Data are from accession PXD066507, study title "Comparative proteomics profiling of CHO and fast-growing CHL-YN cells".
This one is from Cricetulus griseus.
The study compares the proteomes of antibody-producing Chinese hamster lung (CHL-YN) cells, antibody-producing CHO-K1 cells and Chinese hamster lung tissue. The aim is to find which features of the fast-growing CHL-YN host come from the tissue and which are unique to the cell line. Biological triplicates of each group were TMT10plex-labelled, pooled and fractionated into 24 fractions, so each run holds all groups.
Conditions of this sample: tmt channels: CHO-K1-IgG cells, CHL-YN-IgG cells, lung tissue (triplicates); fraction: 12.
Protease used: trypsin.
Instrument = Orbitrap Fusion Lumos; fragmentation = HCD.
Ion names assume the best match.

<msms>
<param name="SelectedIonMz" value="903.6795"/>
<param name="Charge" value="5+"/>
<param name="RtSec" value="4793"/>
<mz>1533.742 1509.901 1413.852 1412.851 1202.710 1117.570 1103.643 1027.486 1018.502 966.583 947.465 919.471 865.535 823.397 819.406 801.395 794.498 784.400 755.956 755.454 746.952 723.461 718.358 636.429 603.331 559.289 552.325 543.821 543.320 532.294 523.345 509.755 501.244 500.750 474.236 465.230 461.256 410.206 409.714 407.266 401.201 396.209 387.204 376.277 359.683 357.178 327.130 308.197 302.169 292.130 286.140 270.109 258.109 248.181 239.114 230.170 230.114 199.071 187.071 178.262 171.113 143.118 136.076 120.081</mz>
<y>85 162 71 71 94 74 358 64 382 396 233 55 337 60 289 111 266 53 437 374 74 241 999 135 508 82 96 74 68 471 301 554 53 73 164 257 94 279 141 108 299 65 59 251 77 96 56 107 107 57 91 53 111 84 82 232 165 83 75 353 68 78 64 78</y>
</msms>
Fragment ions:
120.081,Imm-F
136.076,Imm-Y
143.118,internal-AV-CO
171.113,internal-AV
187.071,internal-AD
230.114,internal-TQ
230.170,cleaved tag
239.114,internal-HT
258.109,internal-AAD
286.140,internal-VAD
292.130,internal-YQ
308.197,internal-PPL
357.178,internal-ELN
376.277,y1+
407.266,internal-PPLV
461.256,b3+
523.345,y2+
532.294,b4+
543.320,y8-H2O++
543.821,y8-H2O++ isotope
552.325,y8++
603.331,b5+
636.429,y3+
718.358,b6+
723.461,y4+
755.454,y12++
755.956,y12++ isotope
794.498,y5+
801.395,b7-H2O+
819.406,b7+
865.535,y6+
919.471,a8+
947.465,b8+
966.583,y7+
1018.502,b9+
1103.643,y8+
1117.570,b10+
1202.710,y9+
1412.851,y11+
1413.852,y11+ isotope
1509.901,y12+
Proposed peptide: [+229.1629]-SGSAADTQAVADAVTYQLGFHSIELNEPPLVHTAASLFK[+229.1629], 0.99
Modifications: a TMT 6/10/11-plex tag on the N-terminus and a TMT 6/10/11-plex tag on K39; Precursor mass error: +1.7 ppm; Intensity explained: 72%; Bond coverage: 19 of 38; Protein's organism: Cricetulus griseus; Neutral mass: 4513.361 Da